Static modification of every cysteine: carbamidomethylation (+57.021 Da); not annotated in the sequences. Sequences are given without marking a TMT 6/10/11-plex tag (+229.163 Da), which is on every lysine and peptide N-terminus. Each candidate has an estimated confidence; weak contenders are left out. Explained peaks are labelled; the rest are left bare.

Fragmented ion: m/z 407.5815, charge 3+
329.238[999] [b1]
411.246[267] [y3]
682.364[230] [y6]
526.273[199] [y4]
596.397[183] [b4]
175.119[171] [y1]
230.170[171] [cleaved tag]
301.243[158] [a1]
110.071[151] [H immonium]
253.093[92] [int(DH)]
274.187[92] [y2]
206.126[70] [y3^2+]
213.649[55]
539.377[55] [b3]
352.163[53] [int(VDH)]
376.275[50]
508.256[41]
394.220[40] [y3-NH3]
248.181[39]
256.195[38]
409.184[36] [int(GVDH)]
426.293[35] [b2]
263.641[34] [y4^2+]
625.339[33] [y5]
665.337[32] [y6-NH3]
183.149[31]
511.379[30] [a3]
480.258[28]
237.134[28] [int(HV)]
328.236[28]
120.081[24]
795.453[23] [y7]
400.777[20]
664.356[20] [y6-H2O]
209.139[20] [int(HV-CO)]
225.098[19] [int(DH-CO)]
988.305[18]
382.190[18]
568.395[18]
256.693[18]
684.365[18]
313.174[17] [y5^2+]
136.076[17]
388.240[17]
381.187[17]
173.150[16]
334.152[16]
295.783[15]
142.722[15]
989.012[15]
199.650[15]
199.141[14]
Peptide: VPIGVDHVR - 99%
Elemental formula: C52[13C]4H94N15[15N]O14; Calculated monoisotopic mass: 1219.7240 Da; Matched intensity: 84%; Bonds covered: 8 of 8; Organism: Homo sapiens; Neutral mass: 1219.723 Da; Residues whose order the peaks leave open: none

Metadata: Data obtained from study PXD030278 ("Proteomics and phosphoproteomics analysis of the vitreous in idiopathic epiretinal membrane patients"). The material is from Homo sapiens. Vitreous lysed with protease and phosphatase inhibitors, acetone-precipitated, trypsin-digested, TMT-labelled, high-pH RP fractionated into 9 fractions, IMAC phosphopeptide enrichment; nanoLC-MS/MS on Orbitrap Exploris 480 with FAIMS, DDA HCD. Enzymatic digestion was performed using trypsin. Instrument and fragmentation method: Orbitrap Exploris 480, HCD.